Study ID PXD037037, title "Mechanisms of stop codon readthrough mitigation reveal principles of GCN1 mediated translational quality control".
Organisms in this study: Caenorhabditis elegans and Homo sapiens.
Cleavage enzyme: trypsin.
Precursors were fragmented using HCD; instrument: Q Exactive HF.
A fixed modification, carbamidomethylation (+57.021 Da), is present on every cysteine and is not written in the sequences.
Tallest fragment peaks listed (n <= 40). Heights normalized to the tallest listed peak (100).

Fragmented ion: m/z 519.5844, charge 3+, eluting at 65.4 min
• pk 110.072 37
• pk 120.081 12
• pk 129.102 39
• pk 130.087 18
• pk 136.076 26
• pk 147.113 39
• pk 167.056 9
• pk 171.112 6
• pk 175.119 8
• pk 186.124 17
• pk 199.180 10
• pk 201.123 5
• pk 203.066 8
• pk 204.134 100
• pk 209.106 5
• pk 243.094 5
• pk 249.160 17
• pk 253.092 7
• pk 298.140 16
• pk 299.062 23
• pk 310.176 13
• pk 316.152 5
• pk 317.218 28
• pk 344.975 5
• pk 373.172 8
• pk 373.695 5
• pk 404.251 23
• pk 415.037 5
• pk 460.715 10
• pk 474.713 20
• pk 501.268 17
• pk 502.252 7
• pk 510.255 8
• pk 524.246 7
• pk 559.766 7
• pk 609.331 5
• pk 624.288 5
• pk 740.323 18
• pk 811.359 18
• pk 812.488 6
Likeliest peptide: (-17.03)-QRDELDAHVAEYK - near certain
Modified residues: cyclisation to pyroglutamate on the N-terminus
Elemental formula: C67H101N19O24
Calculated mass: 1555.7267 Da
Matched intensity: 42%
Protein match: 2-oxoisovalerate dehydrogenase subunit alpha, mitochondrial (bckd-1A, O45924)
Observed mass: 1555.731 Da
Order not shown by the fragments: Q1-D6
What each peak is: 147.113: y1, 310.176: y2, 510.255: y4, 609.331: y5, 373.695: y6++, 740.323: b6, 811.359: b7, 474.713: b8++, 524.246: b9++, 559.766: b10++, 624.288: b11++, 129.102: y1-H2O, 130.087: y1-NH3, 110.072: immonium H, 136.076: immonium Y